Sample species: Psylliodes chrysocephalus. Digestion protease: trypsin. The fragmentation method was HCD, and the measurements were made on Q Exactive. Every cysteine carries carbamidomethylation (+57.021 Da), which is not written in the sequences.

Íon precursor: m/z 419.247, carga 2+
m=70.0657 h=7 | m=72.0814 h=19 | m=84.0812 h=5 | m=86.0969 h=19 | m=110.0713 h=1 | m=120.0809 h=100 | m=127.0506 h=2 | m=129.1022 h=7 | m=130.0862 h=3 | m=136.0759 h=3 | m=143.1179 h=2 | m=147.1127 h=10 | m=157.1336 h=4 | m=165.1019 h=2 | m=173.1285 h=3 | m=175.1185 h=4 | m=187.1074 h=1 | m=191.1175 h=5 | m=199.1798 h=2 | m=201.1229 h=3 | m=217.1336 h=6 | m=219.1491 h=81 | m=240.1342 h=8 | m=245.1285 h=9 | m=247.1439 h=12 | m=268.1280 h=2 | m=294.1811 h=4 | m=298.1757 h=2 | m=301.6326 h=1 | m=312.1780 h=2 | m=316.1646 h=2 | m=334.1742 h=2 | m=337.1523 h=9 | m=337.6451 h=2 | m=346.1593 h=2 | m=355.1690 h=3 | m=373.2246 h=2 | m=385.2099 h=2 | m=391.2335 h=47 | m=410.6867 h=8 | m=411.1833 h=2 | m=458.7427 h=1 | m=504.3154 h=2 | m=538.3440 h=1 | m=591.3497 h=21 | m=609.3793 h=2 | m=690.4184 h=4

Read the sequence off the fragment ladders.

The uncharged mass of the precursor at m/z 419.247 (2+) is 836.479 Da.

From the C-terminus, the y series, with water plus one proton (19.018) as its origin:
y1 147.1127: +128.0949 = K
y2 294.1811: +147.0684 = F
y3 391.2335: +97.0524 = P
y4 504.3154: +113.0819 = L/I
y5 591.3497: +87.0343 = S
y6 690.4184: +99.0687 = V
Step from the last y ion to MH+: 147.07 = F

b series, read from the N-terminus, beginning at a proton (1.007):
b2 247.1439: +246.1366 = a gap (could be F + V, in either order)
b3 334.1742: +87.0303 = S

The match is the peptide FVSLPFK. Its calculated mass is 836.480 Da. The steps do not tell L from I, so the letters chosen there are not shown by the ladders.

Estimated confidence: 99%
Assignments: {"imm(P)": 70.0657, "imm(V)": 72.0814, "imm(K-NH3)": 84.0812, "imm(L/I)": 86.0969, "imm(F)": 120.0809, "y1-H2O": 129.1022, "y1-NH3": 130.0862, "y1": 147.1127, "int(SL-CO)": 173.1285, "int(VS)": 187.1074, "int(SL)": 201.1229, "int(PF-CO)": 217.1336, "a2": 219.1491, "int(PF)": 245.1285, "b2": 247.1439, "y2": 294.1811, "int(SLP)": 298.1757, "b3-H2O": 316.1646, "b3": 334.1742, "y3-H2O": 373.2246, "y3": 391.2335, "y4": 504.3154, "y5": 591.3497, "y6": 690.4184}